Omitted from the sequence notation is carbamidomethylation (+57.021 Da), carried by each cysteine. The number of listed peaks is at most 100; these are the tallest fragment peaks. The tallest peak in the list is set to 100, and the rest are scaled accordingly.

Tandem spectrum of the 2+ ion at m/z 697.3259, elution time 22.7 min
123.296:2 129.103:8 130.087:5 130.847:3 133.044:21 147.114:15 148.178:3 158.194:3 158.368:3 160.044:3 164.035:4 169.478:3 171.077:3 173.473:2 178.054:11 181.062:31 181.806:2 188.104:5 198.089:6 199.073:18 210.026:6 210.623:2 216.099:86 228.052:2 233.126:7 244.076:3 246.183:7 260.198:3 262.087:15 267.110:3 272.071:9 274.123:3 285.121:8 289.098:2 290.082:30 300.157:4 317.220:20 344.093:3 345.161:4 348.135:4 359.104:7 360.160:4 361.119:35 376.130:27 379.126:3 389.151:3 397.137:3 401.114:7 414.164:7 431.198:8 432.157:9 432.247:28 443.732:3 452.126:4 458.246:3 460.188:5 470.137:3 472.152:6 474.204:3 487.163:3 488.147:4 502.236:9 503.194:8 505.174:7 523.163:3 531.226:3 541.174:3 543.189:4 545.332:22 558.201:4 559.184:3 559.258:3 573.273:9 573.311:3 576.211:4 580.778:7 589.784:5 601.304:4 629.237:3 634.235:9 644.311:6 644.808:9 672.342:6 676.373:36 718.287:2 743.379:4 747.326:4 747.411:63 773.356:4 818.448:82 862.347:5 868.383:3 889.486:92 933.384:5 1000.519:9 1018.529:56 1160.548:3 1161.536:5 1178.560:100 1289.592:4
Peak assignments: y1-H2O (129.103); y1-NH3 (130.087); immonium C(cam) (133.044); y1 (147.114); a2 (188.104); b2-H2O (198.089); b2-NH3 (199.073); b2 (216.099); y2 (246.183); int(CE-CO) (262.087); int(CE-H2O) (272.071); int(AAM) (274.123); int(QC) (289.098); int(CE) (290.082); int(IDA) (300.157); y3 (317.220); int(AAAM) (345.161); a3 (348.135); b3-NH3 (359.104); int(MID) (360.160); int(CEA) (361.119); b3 (376.130); int(AMID) (431.198); int(CEAA) (432.157); y4 (432.247); b4-H2O (487.163); b4-NH3 (488.147); b4 (505.174); y5 (545.332); b5-H2O (558.201); b5-NH3 (559.184); b5 (576.211); y11-H2O(2+) (580.778); y11(2+) (589.784); b6-H2O (629.237); y12-H2O(2+) (644.808); y6 (676.373); b7 (718.287); y7 (747.411); y8 (818.448); y9 (889.486); y10-H2O (1000.519); y10 (1018.529); y11-H2O (1160.548); y11-NH3 (1161.536); y11 (1178.560); y12-NH3 (1289.592)
Ranking: {"SQCEAAAMIDAVK": 0.99}
Modified residues: only the fixed ones
Precursor error: -0.4 ppm
Matched intensity: 78%
Backbone bonds with an ion: 11 of 12
Protein: Putative phosphoglucomutase (pgm, A0A6G7GY81)

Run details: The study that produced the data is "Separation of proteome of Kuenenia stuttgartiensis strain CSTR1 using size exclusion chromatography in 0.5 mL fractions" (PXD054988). This sample is of Candidatus Kuenenia stuttgartensis origin. French press lysis, SEC (Superdex 200, 100 mM ammonium bicarbonate), GAPDH internal standard, DTT/IAA, trypsin digestion, C18 desalting, nano-LC-MS/MS on Orbitrap Fusion, 60 min gradient. Experimental condition: run type: fraction series; strain: CSTR1; material: cell extract; extract: size exclusion fraction F18 (0.5 mL); fraction: F18. Digestion was done with trypsin. Tandem mass spectra were obtained on Orbitrap Fusion by means of HCD fragmentation.